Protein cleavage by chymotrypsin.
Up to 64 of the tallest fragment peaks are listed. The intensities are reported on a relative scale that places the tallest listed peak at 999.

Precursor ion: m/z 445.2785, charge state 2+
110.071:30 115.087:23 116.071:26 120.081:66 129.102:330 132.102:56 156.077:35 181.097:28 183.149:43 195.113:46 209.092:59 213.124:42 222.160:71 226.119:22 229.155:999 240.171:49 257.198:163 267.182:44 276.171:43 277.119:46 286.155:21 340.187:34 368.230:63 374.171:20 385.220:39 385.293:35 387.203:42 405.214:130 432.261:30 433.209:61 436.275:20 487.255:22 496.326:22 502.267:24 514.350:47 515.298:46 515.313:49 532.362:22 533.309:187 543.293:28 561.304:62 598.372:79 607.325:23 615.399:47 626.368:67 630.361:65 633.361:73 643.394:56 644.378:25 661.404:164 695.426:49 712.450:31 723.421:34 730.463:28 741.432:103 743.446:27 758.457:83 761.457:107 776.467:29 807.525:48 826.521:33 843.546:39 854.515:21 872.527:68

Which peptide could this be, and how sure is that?
KKKFEPL
Chance of being right: 99%

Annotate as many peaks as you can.
| m/z | ion |
|---|---|
| 132.102 | y(1) |
| 229.155 | y(2) |
| 633.361 | y(5) |
| 761.457 | y(6) |
| 257.198 | b(2) |
| 385.293 | b(3) |
| 532.362 | b(4) |
| 661.404 | b(5) |
| 758.457 | b(6) |
| 340.187 | y(3)-H2O |
| 487.255 | y(4)-H2O |
| 743.446 | y(6)-H2O |
| 240.171 | b(2)-NH3 |
| 514.350 | b(4)-H2O |
| 643.394 | b(5)-H2O |
| 644.378 | b(5)-NH3 |
| 741.432 | b(6)-NH3 |
| 730.463 | a(6) |
| 436.275 | parent-H2O^2 |
| 276.171 | KF internal |
| 277.119 | FE internal |
| 374.171 | FEP internal |
| 387.203 | KFE-H2O internal |
| 405.214 | KFE internal |
| 502.267 | KFEP internal |
| 533.309 | KKFE internal |
| 120.081 | immonium F |

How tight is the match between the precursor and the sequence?
The calculated m/z comes out at 445.2789, for an error of -0.9 ppm.

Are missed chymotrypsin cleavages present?
1, C-terminal to F4.